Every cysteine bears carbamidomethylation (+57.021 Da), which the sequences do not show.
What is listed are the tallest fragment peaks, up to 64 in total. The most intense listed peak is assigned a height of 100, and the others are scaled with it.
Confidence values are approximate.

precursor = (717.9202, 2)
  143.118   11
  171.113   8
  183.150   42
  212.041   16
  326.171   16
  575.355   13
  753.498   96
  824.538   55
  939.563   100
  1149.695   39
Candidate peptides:
* AVDPIDAPK(fo)VILR | doubtful, 35%
Observed mass: 1433.826 Da
Labelled peaks: 143.118 a2 | 171.113 b2 | 326.171 int. DPI | 575.355 y10^2 | 753.498 y6 | 824.538 y7 | 939.563 y8 | 1149.695 y10

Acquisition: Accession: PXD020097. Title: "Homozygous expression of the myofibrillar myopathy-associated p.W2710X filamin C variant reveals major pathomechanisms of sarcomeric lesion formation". Sample from Mus musculus. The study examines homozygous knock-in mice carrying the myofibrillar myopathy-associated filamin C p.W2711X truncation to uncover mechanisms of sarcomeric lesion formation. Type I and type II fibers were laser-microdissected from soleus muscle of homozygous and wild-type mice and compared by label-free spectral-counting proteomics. Digestion: trypsin. Instrument = Q Exactive.